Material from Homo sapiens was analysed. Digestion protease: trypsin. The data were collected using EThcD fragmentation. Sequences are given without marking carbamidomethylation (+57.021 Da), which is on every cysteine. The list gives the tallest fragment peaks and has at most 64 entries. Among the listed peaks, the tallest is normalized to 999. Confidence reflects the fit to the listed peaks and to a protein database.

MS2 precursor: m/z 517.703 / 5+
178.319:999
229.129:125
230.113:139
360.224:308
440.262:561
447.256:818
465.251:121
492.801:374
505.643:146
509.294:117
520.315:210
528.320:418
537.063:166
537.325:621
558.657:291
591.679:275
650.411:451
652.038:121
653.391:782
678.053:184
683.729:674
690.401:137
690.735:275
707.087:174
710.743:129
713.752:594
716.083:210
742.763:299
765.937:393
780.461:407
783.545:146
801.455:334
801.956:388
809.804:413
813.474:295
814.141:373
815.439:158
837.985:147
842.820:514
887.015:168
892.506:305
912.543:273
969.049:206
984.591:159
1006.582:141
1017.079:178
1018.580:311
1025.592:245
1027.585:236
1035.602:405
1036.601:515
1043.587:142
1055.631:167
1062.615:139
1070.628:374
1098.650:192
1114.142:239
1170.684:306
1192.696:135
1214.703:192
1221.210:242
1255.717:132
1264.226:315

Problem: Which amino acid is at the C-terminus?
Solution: Arginine, R.

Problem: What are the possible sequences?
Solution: QTISRPKGVALHRPDVYLLPPAR (secure, 99%)

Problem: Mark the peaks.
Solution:
447.256	c4
653.391	c12²⁺
683.729	c18³⁺
537.325	z5
713.752	z19³⁺
440.262	y4
650.411	z6
528.320	c10²⁺
809.804	c22³⁺
765.937	z13²⁺
801.956	z14²⁺ isotope
492.801	c9²⁺
814.141	z22³⁺
801.455	z14²⁺
360.224	c3
742.763	z20³⁺
813.474	z7
558.657	c15³⁺
591.679	c16³⁺
912.543	z8
520.315	c14³⁺
678.053	b18³⁺
887.015	c16²⁺
1055.631	c10
984.591	c9
1043.587	y9
230.113	b2
229.129	y2-NH3

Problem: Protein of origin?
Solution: Immunoglobulin heavy constant mu (IGHM, P01871), residues 316 to 338; number of other genes with the same peptide: 1.

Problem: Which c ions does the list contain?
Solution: c3, c4, c9, c10, c12, c14, c15, c16, c18 and c22.

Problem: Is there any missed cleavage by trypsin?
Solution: 1 skipped, after K7.

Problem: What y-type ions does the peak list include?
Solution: y4 and y9.